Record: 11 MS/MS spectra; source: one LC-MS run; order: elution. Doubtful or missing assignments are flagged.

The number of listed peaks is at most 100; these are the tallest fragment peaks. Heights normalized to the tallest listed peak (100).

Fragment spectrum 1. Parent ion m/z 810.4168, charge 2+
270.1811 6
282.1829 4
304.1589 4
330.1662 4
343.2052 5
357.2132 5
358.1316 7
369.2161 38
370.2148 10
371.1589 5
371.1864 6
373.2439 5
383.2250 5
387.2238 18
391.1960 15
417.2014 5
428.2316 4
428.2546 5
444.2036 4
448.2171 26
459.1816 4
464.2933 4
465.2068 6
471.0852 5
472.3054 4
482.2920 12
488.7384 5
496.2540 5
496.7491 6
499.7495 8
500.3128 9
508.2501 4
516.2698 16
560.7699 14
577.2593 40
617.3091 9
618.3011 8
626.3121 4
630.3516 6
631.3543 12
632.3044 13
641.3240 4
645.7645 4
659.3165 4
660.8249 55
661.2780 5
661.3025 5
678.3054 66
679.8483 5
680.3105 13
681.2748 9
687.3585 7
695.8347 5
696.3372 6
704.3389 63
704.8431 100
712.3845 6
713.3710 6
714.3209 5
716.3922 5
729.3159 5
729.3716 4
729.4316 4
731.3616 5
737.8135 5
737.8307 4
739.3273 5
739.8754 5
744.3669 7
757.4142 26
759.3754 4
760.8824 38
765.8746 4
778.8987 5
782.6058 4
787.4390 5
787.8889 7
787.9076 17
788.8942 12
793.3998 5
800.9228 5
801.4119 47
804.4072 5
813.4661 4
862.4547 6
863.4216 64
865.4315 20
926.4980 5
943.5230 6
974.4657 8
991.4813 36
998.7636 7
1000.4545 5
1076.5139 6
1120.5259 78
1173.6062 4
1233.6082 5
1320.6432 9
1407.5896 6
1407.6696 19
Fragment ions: 282.1829 -> b3-H2O; 304.1589 -> y2; 330.1662 -> internal SIE; 369.2161 -> b4-H2O; 387.2238 -> b4; 391.1960 -> y3; 417.2014 -> internal SSIE; 448.2171 -> y4; 482.2920 -> b5-H2O; 500.3128 -> b5; 560.7699 -> y9++; 577.2593 -> y5; 617.3091 -> y10++; 660.8249 -> y11++; 661.2780 -> y6-NH3; 678.3054 -> y6; 695.8347 -> y12-NH3++; 696.3372 -> y12-NH3++ isotope; 704.3389 -> y12++; 704.8431 -> y12++ isotope; 757.4142 -> b7; 760.8824 -> y13++; 801.4119 -> precursor-H2O++; 863.4216 -> y7; 974.4657 -> y8-NH3; 991.4813 -> y8; 1120.5259 -> y9; 1233.6082 -> y10; 1320.6432 -> y11; 1407.6696 -> y12
Candidate sequences:
* VISSIEQK(cam)TEGSER	0.90
Precursor mass error: +1.7 ppm
Observed mass: 1618.819 Da

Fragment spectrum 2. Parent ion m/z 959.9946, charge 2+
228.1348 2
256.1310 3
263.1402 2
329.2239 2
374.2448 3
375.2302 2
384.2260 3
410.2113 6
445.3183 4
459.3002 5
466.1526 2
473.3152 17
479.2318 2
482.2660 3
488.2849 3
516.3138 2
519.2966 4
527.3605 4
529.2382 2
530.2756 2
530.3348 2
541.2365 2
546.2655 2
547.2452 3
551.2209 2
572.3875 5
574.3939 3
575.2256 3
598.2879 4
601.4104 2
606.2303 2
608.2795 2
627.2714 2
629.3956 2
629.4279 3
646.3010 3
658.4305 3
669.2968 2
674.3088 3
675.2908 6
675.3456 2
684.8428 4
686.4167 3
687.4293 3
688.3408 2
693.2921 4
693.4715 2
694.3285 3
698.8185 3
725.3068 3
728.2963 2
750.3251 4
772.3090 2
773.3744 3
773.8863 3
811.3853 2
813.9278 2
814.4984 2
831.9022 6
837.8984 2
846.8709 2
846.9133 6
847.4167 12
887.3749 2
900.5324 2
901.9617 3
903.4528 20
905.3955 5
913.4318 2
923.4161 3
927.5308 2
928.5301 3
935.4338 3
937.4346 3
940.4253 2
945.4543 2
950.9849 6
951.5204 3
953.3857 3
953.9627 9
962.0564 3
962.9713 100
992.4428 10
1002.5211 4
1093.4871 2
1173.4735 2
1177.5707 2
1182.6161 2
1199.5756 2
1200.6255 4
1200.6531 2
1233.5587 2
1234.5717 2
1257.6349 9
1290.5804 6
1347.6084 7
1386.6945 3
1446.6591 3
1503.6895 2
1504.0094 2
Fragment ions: 374.2448 -> b3; 445.3183 -> a4; 459.3002 -> internal IFVV; 473.3152 -> b4; 572.3875 -> b5; 575.2256 -> y4-NH3; 601.4104 -> a6; 608.2795 -> y11-H2O++; 629.3956 -> b6; 658.4305 -> a7; 674.3088 -> y13++; 675.2908 -> y5-H2O; 686.4167 -> b7; 693.2921 -> y5; 750.3251 -> y6; 773.3744 -> y15++; 837.8984 -> y16-H2O++; 846.9133 -> y16++; 847.4167 -> y16++ isotope; 903.4528 -> y17++; 927.5308 -> b10; 928.5301 -> b10 isotope; 935.4338 -> y7; 950.9849 -> precursor-H2O++; 992.4428 -> y8; 1233.5587 -> y11; 1234.5717 -> y11 isotope; 1290.5804 -> y12; 1347.6084 -> y13; 1446.6591 -> y14
Candidate sequences:
* IIFVVGGPGSGK(cam)GTQC(cam)ER	0.75
Observed mass: 1917.975 Da

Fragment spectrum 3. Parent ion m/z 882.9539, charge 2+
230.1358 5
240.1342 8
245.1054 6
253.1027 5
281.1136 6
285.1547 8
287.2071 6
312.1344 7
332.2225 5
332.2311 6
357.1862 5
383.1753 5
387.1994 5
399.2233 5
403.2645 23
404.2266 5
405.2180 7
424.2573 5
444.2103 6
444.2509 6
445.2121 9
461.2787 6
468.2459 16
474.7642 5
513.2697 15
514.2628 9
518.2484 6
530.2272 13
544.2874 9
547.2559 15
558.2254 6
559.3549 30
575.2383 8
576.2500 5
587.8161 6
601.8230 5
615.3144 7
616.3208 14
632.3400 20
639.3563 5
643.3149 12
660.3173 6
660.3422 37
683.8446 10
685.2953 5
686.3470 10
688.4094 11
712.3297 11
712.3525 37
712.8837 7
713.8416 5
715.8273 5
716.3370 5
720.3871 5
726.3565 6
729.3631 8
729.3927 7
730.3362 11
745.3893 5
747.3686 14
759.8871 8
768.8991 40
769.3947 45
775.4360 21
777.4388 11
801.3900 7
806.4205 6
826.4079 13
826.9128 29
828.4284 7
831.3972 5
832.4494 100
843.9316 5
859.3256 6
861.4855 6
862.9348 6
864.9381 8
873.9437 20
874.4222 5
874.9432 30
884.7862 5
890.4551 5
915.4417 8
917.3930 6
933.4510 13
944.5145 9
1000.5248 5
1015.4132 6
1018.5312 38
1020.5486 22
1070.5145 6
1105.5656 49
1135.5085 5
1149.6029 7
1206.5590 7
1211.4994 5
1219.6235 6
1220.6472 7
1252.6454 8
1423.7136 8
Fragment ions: 285.1547 -> internal IGN; 332.2311 -> y2; 399.2233 -> b4; 403.2645 -> y3; 513.2697 -> b5; 544.2874 -> y10-H2O++; 559.3549 -> y5; 632.3400 -> a6; 643.3149 -> b6-NH3; 660.3422 -> b6; 683.8446 -> y12++; 688.4094 -> y6; 712.3525 -> y13++; 729.3631 -> b7-H2O; 730.3362 -> b7-NH3; 747.3686 -> b7; 759.8871 -> y14-H2O++; 768.8991 -> y14++; 769.3947 -> y14++ isotope; 775.4360 -> y7; 801.3900 -> b15-NH3++; 826.4079 -> y15++; 832.4494 -> y8; 873.9437 -> precursor-H2O++; 874.4222 -> precursor-NH3++; 915.4417 -> b8-H2O; 933.4510 -> b8; 1000.5248 -> y9-H2O; 1018.5312 -> y9; 1105.5656 -> y10; 1206.5590 -> b11; 1252.6454 -> y11; 1423.7136 -> y13
Candidate sequences:
* LDIGNFSWGSEGVAK(cam)K	0.70
Observed mass: 1763.893 Da

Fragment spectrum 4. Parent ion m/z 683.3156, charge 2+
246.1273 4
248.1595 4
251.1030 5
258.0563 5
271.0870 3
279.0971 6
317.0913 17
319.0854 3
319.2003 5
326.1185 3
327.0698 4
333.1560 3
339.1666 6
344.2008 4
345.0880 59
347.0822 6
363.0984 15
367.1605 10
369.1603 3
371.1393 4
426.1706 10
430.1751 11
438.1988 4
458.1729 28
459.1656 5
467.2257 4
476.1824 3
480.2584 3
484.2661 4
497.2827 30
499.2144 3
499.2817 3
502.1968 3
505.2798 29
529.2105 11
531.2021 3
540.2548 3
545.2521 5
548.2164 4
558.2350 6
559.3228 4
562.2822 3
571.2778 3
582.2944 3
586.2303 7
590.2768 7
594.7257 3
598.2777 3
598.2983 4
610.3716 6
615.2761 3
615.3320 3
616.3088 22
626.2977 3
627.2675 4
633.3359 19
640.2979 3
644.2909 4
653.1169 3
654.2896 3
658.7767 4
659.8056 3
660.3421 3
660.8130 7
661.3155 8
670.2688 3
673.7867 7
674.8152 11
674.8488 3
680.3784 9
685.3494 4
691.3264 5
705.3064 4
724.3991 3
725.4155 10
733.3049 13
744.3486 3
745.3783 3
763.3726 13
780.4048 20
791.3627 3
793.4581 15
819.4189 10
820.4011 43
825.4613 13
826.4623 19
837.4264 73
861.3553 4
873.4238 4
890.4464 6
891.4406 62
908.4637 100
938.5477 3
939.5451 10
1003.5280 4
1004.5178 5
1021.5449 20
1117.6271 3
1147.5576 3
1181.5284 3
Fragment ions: 248.1595 -> y2; 317.0913 -> a3; 319.2003 -> y3; 327.0698 -> b3-H2O; 333.1560 -> internal GFQ; 345.0880 -> b3; 430.1751 -> a4; 458.1729 -> b4; 505.2798 -> y4; 529.2105 -> b5; 558.2350 -> a6; 582.2944 -> y10-H2O++; 586.2303 -> b6; 615.3320 -> y5-H2O; 616.3088 -> y5-NH3; 633.3359 -> y5; 674.8152 -> precursor-NH3++; 705.3064 -> a7; 733.3049 -> b7; 763.3726 -> y6-NH3; 780.4048 -> y6; 819.4189 -> y7-H2O; 820.4011 -> y7-NH3; 837.4264 -> y7; 861.3553 -> b8; 890.4464 -> y8-H2O; 891.4406 -> y8-NH3; 908.4637 -> y8; 1003.5280 -> y9-H2O; 1004.5178 -> y9-NH3; 1021.5449 -> y9
Candidate sequences:
* DS(-h2o)C(cam)IAGFQWATK	0.50
* D(-h2o)SC(cam)IAGFQWATK	0.40
The peaks do not settle the modification site.
Observed mass: 1364.617 Da

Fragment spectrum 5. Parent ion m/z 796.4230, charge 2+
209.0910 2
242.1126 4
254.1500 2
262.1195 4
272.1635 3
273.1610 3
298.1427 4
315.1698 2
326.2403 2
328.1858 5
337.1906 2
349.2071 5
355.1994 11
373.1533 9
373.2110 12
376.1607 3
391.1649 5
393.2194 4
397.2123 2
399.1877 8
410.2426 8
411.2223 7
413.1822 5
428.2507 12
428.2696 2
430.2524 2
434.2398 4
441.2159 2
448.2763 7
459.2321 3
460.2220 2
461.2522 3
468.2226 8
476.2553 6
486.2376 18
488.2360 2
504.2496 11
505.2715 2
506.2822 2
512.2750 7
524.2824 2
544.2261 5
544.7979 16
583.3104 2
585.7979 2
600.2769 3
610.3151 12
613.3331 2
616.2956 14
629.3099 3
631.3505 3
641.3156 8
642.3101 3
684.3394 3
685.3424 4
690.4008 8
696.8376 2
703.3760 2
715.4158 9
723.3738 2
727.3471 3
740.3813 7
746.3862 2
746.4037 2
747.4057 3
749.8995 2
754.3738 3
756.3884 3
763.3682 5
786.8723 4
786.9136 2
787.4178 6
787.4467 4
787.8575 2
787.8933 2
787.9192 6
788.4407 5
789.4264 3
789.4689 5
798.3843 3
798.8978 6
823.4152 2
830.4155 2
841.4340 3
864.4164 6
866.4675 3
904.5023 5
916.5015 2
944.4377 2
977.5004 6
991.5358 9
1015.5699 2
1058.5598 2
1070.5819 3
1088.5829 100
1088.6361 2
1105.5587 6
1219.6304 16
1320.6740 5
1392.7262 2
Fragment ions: 254.1500 -> b3-H2O; 272.1635 -> b3; 328.1858 -> internal DVL; 349.2071 -> y3; 355.1994 -> b4-H2O; 373.2110 -> b4; 391.1649 -> internal SATM; 399.1877 -> internal PSDV; 448.2763 -> y4; 476.2553 -> a5; 486.2376 -> b5-H2O; 504.2496 -> b5; 512.2750 -> internal PSDVL; 544.7979 -> y10++; 610.3151 -> y11++; 641.3156 -> internal PSDVLE; 690.4008 -> y6; 787.4178 -> precursor-H2O++; 787.8933 -> precursor-NH3++; 789.4689 -> y7; 904.5023 -> y8; 991.5358 -> y9; 1070.5819 -> y10-H2O; 1088.5829 -> y10; 1219.6304 -> y11; 1320.6740 -> y12
Candidate sequences:
* LSATMPSDVLEVTTK	0.99
Precursor mass error: +8.8 ppm
Observed mass: 1590.831 Da
Specificity: one end was not made by the enzyme

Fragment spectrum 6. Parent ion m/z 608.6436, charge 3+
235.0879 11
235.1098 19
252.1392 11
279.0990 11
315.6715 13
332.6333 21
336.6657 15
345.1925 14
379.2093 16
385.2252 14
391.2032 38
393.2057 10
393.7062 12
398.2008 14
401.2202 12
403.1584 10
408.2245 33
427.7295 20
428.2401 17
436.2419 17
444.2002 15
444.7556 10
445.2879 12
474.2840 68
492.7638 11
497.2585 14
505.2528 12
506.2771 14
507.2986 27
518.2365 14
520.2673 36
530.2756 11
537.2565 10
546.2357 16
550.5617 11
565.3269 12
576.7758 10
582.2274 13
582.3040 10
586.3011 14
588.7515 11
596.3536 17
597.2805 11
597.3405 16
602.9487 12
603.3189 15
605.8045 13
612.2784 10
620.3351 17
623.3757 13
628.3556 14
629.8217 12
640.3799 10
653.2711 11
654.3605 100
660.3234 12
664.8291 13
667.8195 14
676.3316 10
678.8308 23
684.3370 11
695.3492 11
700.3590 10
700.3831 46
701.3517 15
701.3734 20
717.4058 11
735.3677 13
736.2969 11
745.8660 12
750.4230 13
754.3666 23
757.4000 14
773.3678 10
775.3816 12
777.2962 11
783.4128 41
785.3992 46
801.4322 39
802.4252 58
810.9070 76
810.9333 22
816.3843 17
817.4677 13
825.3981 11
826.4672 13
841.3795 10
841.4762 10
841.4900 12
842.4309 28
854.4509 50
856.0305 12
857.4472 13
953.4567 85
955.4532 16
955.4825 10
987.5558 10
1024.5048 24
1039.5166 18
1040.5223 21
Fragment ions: 391.2032 -> y3-NH3; 393.2057 -> y6++; 408.2245 -> y3; 427.7295 -> b8++; 474.2840 -> b4; 507.2986 -> y4; 520.2673 -> b10++; 576.7758 -> b11-H2O++; 654.3605 -> y5; 700.3831 -> b6; 783.4128 -> b7; 785.3992 -> y6; 801.4322 -> y14-H2O++; 825.3981 -> y7-NH3; 842.4309 -> y7; 854.4509 -> b8; 953.4567 -> y8-NH3; 1024.5048 -> y9-NH3; 1039.5166 -> b10; 1040.5223 -> b10 isotope
Candidate sequences:
* GFLRPET(-h2o)AQGMFVNFK	0.60
Observed mass: 1822.909 Da

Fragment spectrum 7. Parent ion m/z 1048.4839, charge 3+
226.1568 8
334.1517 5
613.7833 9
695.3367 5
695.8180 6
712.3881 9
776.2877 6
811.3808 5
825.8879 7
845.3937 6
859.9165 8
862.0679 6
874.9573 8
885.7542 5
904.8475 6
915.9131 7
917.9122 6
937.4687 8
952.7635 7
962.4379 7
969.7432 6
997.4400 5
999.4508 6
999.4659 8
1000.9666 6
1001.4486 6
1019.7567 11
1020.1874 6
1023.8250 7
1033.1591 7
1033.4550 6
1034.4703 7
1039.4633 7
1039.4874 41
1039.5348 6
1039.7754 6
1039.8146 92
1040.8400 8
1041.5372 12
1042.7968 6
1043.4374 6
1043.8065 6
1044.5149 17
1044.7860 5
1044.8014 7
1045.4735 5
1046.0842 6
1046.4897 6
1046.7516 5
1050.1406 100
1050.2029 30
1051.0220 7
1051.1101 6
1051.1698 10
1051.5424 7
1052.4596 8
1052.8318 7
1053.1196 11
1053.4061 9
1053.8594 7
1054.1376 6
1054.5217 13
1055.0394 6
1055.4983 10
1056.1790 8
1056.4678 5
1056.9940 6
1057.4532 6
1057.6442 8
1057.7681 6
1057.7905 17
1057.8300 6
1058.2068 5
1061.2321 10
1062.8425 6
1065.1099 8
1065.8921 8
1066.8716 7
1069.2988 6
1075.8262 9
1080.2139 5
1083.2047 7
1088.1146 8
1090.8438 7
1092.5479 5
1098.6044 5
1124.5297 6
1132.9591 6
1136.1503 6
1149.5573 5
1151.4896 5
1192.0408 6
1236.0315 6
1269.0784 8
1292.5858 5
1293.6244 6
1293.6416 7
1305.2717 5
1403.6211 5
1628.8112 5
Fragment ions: 334.1517 -> b2; 613.7833 -> y10++; 915.9131 -> y16++; 999.4508 -> y26+++; 1000.9666 -> y18++; 1042.7968 -> precursor-NH3+++; 1056.4678 -> b18++
Candidate sequences:
* FWEVISDEHGIDPTGAYH(cam)GDSDLQLER	0.20
* FWEVISDEHGIDPTGAYHGDSD(cam)LQLER	0.05
* FWEVISDEHGIDPTGAYHGD(cam)SDLQLER	0.05
The peaks do not settle the modification site.
Observed mass: 3142.430 Da

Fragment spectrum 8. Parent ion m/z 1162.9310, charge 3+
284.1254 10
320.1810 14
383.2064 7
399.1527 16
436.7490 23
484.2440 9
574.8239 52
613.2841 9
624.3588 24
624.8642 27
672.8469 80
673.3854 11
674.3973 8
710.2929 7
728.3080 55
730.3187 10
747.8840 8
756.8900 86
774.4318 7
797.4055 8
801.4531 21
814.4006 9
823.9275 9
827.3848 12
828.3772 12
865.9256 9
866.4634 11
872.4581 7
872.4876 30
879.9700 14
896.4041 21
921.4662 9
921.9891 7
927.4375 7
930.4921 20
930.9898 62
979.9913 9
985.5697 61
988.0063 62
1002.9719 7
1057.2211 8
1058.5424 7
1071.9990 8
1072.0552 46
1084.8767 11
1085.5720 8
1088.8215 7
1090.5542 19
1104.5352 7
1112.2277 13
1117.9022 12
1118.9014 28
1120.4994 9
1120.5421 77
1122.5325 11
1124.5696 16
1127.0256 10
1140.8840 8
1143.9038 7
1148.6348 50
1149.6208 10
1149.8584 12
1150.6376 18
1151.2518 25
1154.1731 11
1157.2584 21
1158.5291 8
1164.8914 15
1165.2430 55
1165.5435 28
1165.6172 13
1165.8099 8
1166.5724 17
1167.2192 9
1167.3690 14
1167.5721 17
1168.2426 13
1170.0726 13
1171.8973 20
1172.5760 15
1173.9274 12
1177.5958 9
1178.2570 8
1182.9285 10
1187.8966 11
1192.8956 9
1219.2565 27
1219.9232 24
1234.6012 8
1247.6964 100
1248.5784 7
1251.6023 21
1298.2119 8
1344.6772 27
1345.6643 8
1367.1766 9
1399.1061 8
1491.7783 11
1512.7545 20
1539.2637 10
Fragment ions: 284.1254 -> internal PAD; 320.1810 -> y3; 399.1527 -> internal PADD; 436.7490 -> b9++; 574.8239 -> b11++; 613.2841 -> internal PADDLT; 624.3588 -> b12++; 624.8642 -> b12++ isotope; 672.8469 -> y13++; 673.3854 -> b7; 747.8840 -> y15-H2O++; 756.8900 -> y15++; 801.4531 -> b8; 814.4006 -> y16++; 872.4876 -> b9; 879.9700 -> b17++; 921.4662 -> y18++; 921.9891 -> b18-NH3++; 930.4921 -> b18++; 985.5697 -> b10; 988.0063 -> b19++; 1071.9990 -> y21++; 1072.0552 -> b21++; 1120.5421 -> y22++; 1148.6348 -> b11; 1157.2584 -> precursor-NH3+++; 1170.0726 -> y23++; 1247.6964 -> b12; 1251.6023 -> y24++; 1344.6772 -> y13; 1512.7545 -> y15
Candidate sequences:
* KGSITSVQAIYVPADDLTDPAPATTFAHLDATTV	0.90
Precursor mass error: +4.2 ppm
Observed mass: 3485.771 Da
Specificity: one end was not made by the enzyme

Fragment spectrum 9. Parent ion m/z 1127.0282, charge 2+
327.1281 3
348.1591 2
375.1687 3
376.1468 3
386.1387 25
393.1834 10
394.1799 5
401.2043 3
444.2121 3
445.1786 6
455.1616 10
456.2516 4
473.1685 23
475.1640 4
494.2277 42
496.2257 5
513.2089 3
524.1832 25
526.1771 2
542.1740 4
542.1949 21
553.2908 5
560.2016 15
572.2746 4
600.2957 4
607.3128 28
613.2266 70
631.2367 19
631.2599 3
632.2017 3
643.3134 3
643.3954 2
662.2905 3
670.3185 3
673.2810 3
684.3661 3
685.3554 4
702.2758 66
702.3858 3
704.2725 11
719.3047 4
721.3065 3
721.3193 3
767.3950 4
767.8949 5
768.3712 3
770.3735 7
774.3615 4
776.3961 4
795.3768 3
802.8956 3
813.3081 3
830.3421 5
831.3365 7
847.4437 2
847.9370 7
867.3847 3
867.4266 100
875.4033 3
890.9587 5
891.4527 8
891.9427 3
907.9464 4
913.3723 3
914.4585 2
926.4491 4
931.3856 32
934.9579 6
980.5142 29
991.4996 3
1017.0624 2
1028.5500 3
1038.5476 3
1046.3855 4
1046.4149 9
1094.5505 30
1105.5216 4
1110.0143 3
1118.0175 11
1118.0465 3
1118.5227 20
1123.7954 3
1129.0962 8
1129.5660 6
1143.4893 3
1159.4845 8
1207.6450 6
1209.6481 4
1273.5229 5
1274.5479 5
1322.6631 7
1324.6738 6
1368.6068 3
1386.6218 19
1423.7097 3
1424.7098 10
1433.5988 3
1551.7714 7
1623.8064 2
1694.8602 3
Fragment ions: 375.1687 -> y3-H2O; 376.1468 -> y3-NH3; 386.1387 -> b3; 393.1834 -> y3; 444.2121 -> internal TDIN; 445.1786 -> a4; 455.1616 -> b4-H2O; 473.1685 -> b4; 494.2277 -> y4; 542.1949 -> b5-H2O; 560.2016 -> b5; 607.3128 -> y5; 613.2266 -> b6-H2O; 631.2367 -> b6; 702.2758 -> b7; 721.3193 -> internal PYLTMD; 767.3950 -> y13-H2O++; 767.8949 -> y13-H2O++ isotope; 770.3735 -> y6; 776.3961 -> y13++; 802.8956 -> y14-H2O++; 813.3081 -> b8-NH3; 830.3421 -> b8; 867.4266 -> y7; 890.9587 -> y16++; 891.4527 -> y16++ isotope; 913.3723 -> b9-H2O; 931.3856 -> b9; 980.5142 -> y8; 1046.4149 -> b10; 1094.5505 -> y9; 1118.0175 -> precursor-H2O++; 1118.5227 -> precursor-NH3++; 1159.4845 -> b11; 1207.6450 -> y10; 1273.5229 -> b12; 1322.6631 -> y11; 1368.6068 -> b13-H2O; 1386.6218 -> b13; 1423.7097 -> y12; 1551.7714 -> y13
Candidate sequences:
* C(pyrocam)ELSSAAQTDINLPYLTMDK	0.70
Observed mass: 2252.042 Da

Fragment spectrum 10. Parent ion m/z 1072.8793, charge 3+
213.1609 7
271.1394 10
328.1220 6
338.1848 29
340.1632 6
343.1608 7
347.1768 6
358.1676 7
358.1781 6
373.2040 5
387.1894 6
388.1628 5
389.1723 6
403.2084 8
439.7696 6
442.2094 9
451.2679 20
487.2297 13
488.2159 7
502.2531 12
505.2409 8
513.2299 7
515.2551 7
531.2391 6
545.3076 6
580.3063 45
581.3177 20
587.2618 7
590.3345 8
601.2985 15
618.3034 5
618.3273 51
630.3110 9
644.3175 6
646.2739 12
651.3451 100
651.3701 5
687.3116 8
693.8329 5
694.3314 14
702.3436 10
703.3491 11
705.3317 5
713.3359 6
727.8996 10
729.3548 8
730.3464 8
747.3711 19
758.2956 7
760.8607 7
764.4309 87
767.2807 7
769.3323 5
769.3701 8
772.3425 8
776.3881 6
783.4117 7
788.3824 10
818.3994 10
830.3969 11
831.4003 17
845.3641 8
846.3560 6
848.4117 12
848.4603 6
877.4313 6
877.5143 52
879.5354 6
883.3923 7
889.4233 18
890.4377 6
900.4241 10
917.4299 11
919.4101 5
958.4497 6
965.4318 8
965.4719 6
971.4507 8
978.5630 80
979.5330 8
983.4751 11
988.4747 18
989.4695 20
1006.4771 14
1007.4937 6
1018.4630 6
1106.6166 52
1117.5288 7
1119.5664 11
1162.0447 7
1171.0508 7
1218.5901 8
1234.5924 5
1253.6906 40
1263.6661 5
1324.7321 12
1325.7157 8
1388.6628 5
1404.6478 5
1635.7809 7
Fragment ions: 338.1848 -> y2; 343.1608 -> internal NVE; 387.1894 -> internal SALD; 451.2679 -> y3; 590.3345 -> a5; 601.2985 -> b5-NH3; 618.3273 -> b5; 729.3548 -> b6-H2O; 730.3464 -> b6-NH3; 747.3711 -> b6; 830.3969 -> b7-H2O; 831.4003 -> b7-NH3; 848.4117 -> b7; 848.4603 -> y14++; 917.4299 -> b8-H2O; 988.4747 -> b9-H2O; 989.4695 -> b9-NH3; 1006.4771 -> b9; 1117.5288 -> b20-H2O++; 1119.5664 -> b10; 1234.5924 -> b11; 1388.6628 -> b13-H2O
Candidate sequences:
* NIQYVETSALDATNVEQ(deam)AFRTLIADIYR at M+1	0.55
* NIQYVETSALDATN(deam)VEQAFRTLIADIYR at M+1	0.20
* NIQYVETSALDATNVEQAFRTLIADIYR at M+2	0.10
Deamidation and a 13C precursor both add about 1 Da.
Observed mass: 3215.616 Da (M+1 peak)

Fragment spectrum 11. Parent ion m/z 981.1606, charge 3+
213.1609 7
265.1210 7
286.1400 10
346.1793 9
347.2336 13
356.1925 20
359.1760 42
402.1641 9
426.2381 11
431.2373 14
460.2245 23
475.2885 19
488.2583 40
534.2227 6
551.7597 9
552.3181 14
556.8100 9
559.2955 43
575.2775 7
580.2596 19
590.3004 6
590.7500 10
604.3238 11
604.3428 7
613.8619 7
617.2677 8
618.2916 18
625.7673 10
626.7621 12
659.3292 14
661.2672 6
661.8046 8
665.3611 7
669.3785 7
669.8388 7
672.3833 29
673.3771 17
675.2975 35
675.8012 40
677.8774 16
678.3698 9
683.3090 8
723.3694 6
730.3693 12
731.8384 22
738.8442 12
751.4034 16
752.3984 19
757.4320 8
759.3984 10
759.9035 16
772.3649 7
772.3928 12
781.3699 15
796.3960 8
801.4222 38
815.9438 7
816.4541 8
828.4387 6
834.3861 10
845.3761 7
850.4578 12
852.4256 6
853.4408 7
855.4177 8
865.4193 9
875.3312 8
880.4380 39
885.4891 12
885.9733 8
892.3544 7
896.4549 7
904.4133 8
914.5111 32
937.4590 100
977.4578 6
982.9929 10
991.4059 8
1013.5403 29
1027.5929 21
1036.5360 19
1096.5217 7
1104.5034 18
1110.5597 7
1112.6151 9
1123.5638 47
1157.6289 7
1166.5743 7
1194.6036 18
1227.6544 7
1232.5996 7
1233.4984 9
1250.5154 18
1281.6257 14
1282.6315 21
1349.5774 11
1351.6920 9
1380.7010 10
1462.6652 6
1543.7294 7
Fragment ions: no ion series assigned
Candidate sequences: no reliable match
Observed mass: 2940.460 Da

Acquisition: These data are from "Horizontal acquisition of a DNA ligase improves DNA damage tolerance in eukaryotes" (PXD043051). The sample originates from Adineta vaga. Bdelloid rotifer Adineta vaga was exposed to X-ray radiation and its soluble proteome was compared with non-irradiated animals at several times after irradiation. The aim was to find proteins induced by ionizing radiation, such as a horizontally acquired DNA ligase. Conditions of this sample: material: whole animal soluble protein extract. The protein sample was treated with trypsin for digestion. Analysis was carried out on timsTOF Pro.